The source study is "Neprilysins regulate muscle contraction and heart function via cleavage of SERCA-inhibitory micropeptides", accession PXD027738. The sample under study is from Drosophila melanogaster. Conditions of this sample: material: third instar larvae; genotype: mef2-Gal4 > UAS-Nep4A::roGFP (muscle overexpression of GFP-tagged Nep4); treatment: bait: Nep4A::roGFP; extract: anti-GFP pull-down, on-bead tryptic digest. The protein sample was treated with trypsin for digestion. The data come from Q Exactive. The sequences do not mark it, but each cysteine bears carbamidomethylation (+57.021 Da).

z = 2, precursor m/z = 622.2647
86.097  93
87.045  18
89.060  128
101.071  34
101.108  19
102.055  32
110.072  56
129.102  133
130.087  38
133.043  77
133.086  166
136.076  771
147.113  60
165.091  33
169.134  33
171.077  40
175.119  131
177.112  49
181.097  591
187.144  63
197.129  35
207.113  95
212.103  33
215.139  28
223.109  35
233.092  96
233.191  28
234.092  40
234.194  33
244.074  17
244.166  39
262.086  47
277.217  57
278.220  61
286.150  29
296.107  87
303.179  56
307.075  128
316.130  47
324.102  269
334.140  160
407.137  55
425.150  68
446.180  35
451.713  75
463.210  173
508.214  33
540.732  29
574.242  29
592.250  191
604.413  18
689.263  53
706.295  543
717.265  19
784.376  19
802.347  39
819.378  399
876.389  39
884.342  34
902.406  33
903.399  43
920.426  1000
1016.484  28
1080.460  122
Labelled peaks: 175.119 -> y1+ +R, 303.179 -> y2+ +Q, 463.210 -> y3+ +C, 592.250 -> y4+ +E, 706.295 -> y5+ +N, 819.378 -> y6+ +L, 920.426 -> y7+ +T, 1080.460 -> y8+ +C, 540.732 -> y8++, 324.102 -> b2+ +YC, 425.150 -> b3+ +T, 286.150 -> y2-NH3+, 446.180 -> y3-NH3+, 574.242 -> y4-H2O+, 689.263 -> y5-NH3+, 802.347 -> y6-NH3+, 903.399 -> y7-NH3+, 451.713 -> y7-H2O++, 407.137 -> b3-H2O+, 296.107 -> a2+, 187.144 -> int(TL-CO), 197.129 -> int(TL-H2O), 215.139 -> int(TL), 234.092 -> int(CT-CO), 244.074 -> int(CT-H2O), 262.086 -> int(CT), 86.097 -> L/I immonium, 101.071 -> Q immonium, 102.055 -> E immonium, 133.043 -> C(cam) immonium, 136.076 -> Y immonium
Peptide call: YCTLNECQR 0.99
Elemental formula: C49H78N16O18S2
Matched intensity: 66%
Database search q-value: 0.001
Precursor neutral mass: 1242.515 Da